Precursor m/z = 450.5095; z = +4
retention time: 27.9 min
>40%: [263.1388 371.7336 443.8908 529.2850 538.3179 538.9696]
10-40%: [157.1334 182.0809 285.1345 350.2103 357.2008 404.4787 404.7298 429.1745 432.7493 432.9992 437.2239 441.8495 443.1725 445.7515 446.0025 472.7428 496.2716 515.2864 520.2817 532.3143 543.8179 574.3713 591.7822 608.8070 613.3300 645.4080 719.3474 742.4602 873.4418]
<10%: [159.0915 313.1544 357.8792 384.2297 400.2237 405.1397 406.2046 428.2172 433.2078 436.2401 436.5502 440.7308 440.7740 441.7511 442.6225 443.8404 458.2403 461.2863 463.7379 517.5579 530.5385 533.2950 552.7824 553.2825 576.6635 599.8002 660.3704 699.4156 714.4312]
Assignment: ALKERDGSSIPAIKKW (very high, 99%)
Modifications: none | Monoisotopic mass: 1798.0101 Da | Explained intensity: 45% | Backbone bonds with an ion: 10 of 15 | Source protein: Histone H1 (ch1, Q39576) | Protein's organism: Chlamydomonas reinhardtii | Stretches of unproven order: E4-D6, G7-S9
Peak assignments: 461.2863 y3; 574.3713 y4; 645.4080 y5; 742.4602 y6; 371.7336 y6²⁺; 543.8179 y10²⁺; 496.2716 y13³⁺; 538.9696 y14³⁺; 404.4787 y14⁴⁺; 576.6635 y15³⁺; 432.7493 y15⁴⁺; 357.2008 b6²⁺; 472.7428 b9²⁺; 529.2850 b10²⁺; 613.3300 b12²⁺; 532.3143 b15³⁺; 463.7379 b9-H2O²⁺; 520.2817 b10-H2O²⁺; 157.1334 a2; 446.0025 precursor-H2O⁴⁺; 159.0915 W immonium; 404.7298 y14⁴⁺ iso1; 432.9992 y15⁴⁺ iso1

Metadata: The sample is from Chlamydomonas reinhardtii. Sample details: run type: fraction series; strain: UTEX 90; material: whole-cell native extract; treatment: DSSO crosslinking (0.5 mM, 1 hour); extract: size exclusion chromatography fraction of native extract; fraction: SEC fraction 15. For digestion, chymotrypsin was used. Instrument = Orbitrap Fusion Lumos; fragmentation = CID.